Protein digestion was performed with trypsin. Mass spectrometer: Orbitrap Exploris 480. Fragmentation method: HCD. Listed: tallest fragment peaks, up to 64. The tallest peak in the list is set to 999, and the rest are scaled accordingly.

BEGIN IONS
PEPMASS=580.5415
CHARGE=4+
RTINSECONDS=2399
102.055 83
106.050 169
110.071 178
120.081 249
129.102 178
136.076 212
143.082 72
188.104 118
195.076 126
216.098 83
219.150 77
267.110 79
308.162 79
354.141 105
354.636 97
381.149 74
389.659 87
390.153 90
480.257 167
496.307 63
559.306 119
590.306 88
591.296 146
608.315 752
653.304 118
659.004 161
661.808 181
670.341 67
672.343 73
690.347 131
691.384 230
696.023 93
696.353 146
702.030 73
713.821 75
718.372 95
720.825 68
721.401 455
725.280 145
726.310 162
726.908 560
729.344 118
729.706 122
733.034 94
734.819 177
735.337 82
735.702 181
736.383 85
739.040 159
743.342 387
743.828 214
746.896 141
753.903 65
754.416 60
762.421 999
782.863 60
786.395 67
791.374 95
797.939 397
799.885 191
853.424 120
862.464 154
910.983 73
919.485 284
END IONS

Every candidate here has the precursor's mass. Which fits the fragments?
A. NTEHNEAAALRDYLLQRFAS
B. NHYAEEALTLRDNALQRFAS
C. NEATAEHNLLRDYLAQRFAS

Answer: A

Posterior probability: 0.99
Peak labels: immonium E (102.06), y_1+ (106.05), immonium H (110.07), immonium F (120.08), immonium Y (136.08), AA internal (143.08), a_2+ (188.10), b_2+ (216.10), EH internal (267.11), b_6-H2O++ (354.14), b_6-NH3++ (354.64), EHN internal (381.15), b_7-H2O++ (389.66), b_7-NH3++ (390.15), y_4+ (480.26), y_5-H2O+ (590.31), y_5-NH3+ (591.30), y_5+ (608.32), y_17+++ (659.00), b_12++ (661.81), y_11++ (691.38), y_18+++ (702.03), y_6+ (721.40), b_6+ (725.28), y_12++ (726.91), y_19+++ (735.70), b_13++ (743.34), y_13-NH3++ (753.90), y_13++ (762.42), b_14-NH3++ (791.37), y_14++ (797.94), b_14++ (799.89), y_15++ (862.46), y_16++ (919.49)